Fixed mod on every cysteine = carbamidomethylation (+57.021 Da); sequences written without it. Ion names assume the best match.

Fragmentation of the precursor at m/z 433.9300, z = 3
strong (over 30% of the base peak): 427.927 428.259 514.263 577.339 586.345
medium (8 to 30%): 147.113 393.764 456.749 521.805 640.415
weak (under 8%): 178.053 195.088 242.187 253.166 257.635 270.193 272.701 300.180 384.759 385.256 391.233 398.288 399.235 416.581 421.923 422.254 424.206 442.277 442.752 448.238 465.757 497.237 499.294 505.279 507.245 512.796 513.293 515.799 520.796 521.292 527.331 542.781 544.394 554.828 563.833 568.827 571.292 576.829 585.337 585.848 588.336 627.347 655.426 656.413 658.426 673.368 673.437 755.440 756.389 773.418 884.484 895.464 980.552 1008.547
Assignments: y1 +K = 147.113 | y4 +RLK = 544.394 | y4^2 = 272.701 | y5 +E = 673.437 | y6^2 +L = 393.764 | y8^2 +ED = 515.799 | b2 +LR = 270.193 | b3 +E = 399.235 | b4 +D = 514.263 | b4^2 = 257.635 | b5 +L = 627.347 | b6 +E = 756.389 | b7^2 +R = 456.749 | b8^2 +L = 513.293 | b9^2 +K = 577.339 | y5-18 = 655.426 | y5-17 = 656.413 | y6-18^2 = 384.759 | y9-17^2 = 585.337 | b2-17 = 253.166 | b4-17 = 497.237 | b7-17 = 895.464 | b7-17^2 = 448.238 | b8-17 = 1008.547 | b9-17^2 = 568.827 | p-18^3 = 427.927 | p-17^3 = 428.259 | LK internal = 242.187 | RLK internal = 398.288 | ERLK internal = 527.331
Matches: {"LREDLERLKK": "99%"}
Elemental formula: C56H102N18O17
Precursor mass error: +0.9 ppm
Explained intensity: 67%
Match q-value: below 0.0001

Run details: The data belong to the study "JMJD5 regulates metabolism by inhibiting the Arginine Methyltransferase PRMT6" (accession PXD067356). The study covers Homo sapiens and Mus musculus. Conditions of this sample: genotype: JMJD5 catalytically dead mutant. Digestion of the proteins employed trypsin. Which instrument and fragmentation? Orbitrap Fusion Lumos and HCD.